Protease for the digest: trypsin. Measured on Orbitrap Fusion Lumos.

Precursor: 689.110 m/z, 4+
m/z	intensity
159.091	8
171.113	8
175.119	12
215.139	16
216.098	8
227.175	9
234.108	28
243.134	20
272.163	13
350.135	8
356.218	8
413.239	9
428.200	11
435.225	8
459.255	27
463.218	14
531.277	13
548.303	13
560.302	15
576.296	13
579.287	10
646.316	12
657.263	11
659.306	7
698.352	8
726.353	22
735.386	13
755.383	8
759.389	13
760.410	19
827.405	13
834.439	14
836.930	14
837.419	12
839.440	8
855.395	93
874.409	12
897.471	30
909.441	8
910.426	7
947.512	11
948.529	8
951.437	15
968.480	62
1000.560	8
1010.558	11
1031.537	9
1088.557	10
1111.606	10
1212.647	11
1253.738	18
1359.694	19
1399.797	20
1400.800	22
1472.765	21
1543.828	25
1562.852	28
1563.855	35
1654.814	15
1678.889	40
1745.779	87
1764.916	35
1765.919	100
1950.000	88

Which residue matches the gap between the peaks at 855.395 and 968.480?
Gap 113.085: leucine or isoleucine (L/I), residue mass 113.084.

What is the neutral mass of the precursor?
(m/z − 1.00728) × 4 = 2752.411 Da.

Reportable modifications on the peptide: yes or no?
Yes, it is modified: oxidation on M13.

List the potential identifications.
VVHENFEIIEALM[Oxidation]TTIHSITPSQK
Probability: 99%

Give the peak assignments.
459.255 (y4), 560.302 (y5), 760.410 (y7), 897.471 (y8), 1010.558 (y9), 1111.606 (y10), 1212.647 (y11), 1359.694 (y12), 1472.765 (y13), 1543.828 (y14), 836.930 (y15^2), 579.287 (b5), 726.353 (b6), 855.395 (b7), 428.200 (b7^2), 968.480 (b8), 1088.557 (b19-H2O^2), 827.405 (a7), 350.135 (internal-M[Oxidation]TT), 356.218 (internal-EII), 463.218 (internal-LM[Oxidation]TT)

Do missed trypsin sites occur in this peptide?
None were missed.

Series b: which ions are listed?
b5, b6, b7 and b8.